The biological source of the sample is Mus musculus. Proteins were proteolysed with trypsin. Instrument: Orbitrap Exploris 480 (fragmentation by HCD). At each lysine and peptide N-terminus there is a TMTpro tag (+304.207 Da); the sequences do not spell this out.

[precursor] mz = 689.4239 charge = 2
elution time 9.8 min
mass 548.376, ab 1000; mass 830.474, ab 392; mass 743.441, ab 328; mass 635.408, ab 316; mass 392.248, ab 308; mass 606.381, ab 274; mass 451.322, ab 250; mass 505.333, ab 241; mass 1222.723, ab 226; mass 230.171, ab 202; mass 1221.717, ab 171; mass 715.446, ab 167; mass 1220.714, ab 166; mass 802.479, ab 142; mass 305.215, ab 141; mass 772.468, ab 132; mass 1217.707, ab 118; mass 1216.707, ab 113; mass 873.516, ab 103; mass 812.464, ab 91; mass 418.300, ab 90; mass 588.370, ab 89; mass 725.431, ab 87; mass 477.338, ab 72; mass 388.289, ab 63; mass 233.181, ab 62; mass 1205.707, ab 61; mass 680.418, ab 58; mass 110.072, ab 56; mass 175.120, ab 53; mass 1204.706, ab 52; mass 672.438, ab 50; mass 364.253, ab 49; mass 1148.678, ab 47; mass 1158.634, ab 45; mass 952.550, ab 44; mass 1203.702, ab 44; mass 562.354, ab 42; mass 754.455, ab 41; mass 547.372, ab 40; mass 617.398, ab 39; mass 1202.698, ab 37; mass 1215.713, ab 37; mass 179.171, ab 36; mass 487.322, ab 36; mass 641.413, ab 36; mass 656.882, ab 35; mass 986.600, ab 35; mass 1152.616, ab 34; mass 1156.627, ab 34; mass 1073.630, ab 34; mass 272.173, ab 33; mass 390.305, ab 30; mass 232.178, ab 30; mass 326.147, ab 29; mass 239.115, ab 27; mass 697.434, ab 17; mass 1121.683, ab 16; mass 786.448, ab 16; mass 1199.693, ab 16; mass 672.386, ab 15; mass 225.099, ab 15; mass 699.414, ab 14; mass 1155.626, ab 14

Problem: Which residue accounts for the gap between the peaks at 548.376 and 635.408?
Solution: The peaks are 87.032 apart, matching serine (S) with residue mass 87.032.

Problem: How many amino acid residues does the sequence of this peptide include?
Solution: The peptide is 7 residues long.

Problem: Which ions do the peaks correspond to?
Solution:
ion	m/z
y(1)	451.322
y(2)	548.376
y(3)	635.408
y(4)	772.468
y(5)	873.516
y(6)	986.600
b(1)	392.248
b(2)	505.333
b(3)	606.381
b(4)	743.441
b(5)	830.474
y(3)-H2O	617.398
y(4)-H2O	754.455
b(2)-H2O	487.322
b(3)-H2O	588.370
b(4)-H2O	725.431
b(5)-H2O	812.464
a(1)	364.253
a(2)	477.338
a(4)	715.446
a(5)	802.479
p-H2O++	680.418
internal-HS	225.099
internal-TH	239.115
internal-THS	326.147
Imm-H	110.072
intact tag	305.215

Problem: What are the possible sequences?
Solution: SITHSPK 99%

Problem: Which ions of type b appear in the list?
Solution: b1, b2, b3, b4 and b5.

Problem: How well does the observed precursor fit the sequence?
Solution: theoretical_mz=689.4209; error=+4.3 ppm.